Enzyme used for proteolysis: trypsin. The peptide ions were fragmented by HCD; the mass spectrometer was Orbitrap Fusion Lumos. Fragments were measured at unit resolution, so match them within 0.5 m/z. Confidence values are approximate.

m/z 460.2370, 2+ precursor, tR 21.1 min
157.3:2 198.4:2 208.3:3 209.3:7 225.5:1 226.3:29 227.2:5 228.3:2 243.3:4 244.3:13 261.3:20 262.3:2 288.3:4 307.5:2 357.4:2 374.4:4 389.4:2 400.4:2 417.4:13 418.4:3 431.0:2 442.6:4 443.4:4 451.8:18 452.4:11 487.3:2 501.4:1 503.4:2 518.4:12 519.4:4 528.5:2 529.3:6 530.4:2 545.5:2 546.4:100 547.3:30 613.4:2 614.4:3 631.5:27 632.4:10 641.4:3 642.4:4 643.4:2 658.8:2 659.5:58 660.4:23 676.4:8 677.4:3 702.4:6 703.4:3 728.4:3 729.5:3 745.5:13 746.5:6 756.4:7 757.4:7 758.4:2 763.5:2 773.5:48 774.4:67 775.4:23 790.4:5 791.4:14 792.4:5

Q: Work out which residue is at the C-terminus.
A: Lysine, written K.

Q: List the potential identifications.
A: RMEEINK (high, 99%)

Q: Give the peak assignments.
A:
261.3 → y2
374.4 → y3
632.4 → y5
288.3 → b2
417.4 → b3
546.4 → b4
659.5 → b5
773.5 → b6
244.3 → y2-NH3
614.4 → y5-H2O
529.3 → b4-NH3
641.4 → b5-H2O
642.4 → b5-NH3
756.4 → b6-NH3
389.4 → a3
518.4 → a4
631.5 → a5
745.5 → y6-H2O or a6
418.4 → b3 isotope
530.4 → b4-NH3 isotope
547.3 → b4 isotope
643.4 → b5-NH3 isotope
660.4 → b5 isotope

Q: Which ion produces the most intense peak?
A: Ion b4 is the peak at m/z 546.4: the first 4 residues (RMEE), charge 1+.

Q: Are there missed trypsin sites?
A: The number of missed sites is 1: after R1.

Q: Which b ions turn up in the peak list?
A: b2, b3, b4, b5 and b6.

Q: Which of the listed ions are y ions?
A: y2, y3 and y5.